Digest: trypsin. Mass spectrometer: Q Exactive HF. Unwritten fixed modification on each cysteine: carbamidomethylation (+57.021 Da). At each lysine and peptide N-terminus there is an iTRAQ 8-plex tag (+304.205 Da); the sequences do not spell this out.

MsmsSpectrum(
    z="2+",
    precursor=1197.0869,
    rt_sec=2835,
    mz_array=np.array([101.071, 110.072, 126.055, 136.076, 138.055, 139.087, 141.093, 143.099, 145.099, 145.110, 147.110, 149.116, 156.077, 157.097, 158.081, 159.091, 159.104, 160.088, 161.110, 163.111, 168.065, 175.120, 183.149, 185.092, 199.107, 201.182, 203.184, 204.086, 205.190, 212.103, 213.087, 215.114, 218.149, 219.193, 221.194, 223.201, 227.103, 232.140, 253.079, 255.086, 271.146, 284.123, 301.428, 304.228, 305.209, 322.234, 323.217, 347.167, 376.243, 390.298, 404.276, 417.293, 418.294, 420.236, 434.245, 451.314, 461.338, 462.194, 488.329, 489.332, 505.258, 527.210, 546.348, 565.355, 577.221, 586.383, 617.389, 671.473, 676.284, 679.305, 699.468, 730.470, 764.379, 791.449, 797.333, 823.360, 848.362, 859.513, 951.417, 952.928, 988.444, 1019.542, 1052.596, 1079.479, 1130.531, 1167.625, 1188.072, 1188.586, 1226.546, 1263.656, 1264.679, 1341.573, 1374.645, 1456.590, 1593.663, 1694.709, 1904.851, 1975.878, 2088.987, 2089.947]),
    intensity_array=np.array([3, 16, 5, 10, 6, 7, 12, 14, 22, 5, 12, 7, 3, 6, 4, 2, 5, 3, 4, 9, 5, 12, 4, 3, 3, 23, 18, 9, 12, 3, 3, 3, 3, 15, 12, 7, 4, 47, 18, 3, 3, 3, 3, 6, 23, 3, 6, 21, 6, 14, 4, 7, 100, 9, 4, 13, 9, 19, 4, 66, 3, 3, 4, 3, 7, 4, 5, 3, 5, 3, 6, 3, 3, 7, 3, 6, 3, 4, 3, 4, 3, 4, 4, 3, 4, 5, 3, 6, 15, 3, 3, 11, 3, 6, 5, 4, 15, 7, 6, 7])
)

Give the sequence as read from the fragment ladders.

Charge 2+ and m/z 1197.0869 put the neutral mass of the precursor at 2392.159 Da.

y ladder as read from the C-terminus, with water plus a proton (19.018) as the base:
y1 175.120: +156.102 = R
y2 232.140: +57.020 = G
y3 347.167: +115.027 = D
y4 462.194: +115.027 = D
y5 577.221: +115.027 = D
y6 676.284: +99.063 = V
y7 823.360: +147.076 = F
y8 951.417: +128.057 = Q
y9 1079.479: +128.062 = Q
y10 1226.546: +147.067 = F
y11 1341.573: +115.027 = D
y12 1456.590: +115.017 = D
y13 1593.663: +137.073 = H
y14 1694.709: +101.046 = T
y16 1904.851: +210.142 = possibly L/I + P
y17 1975.878: +71.027 = A
Mass difference, last y ion to MH+: 417.29 = L/I with the terminal +304.21

b series, read from the N-terminus, beginning at a proton (1.007):
b1 418.294: +417.287 = L/I with the terminal +304.21
b2 489.332: +71.038 = A
b3 586.383: +97.051 = P
b4 699.468: +113.085 = L/I
b 1052.596: +353.128 = a gap (residues unknown)
b 1167.625: +115.029 = D

The matched peptide is LAPITHDDFQQFVDDDGR, calculated mass 2392.160 Da. The steps do not tell L from I, so the letters chosen there are not shown by the ladders.

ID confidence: near certain
Peaks accounted for:
101.071 imm(Q)
110.072 imm(H)
175.120 y1
215.114 y2-NH3
232.140 y2
347.167 y3
390.298 a1
418.294 b1
461.338 a2
462.194 y4
489.332 b2
577.221 y5
586.383 b3
671.473 a4
676.284 y6
679.305 internal PITHDD
699.468 b4
797.333 y13++
823.360 y7
951.417 y8
952.928 y16++
988.444 y17++
1052.596 b7
1079.479 y9
1167.625 b8
1188.072 precursor-H2O++
1188.586 precursor-NH3++
1226.546 y10
1341.573 y11
1456.590 y12
1593.663 y13
1694.709 y14
1904.851 y16
1975.878 y17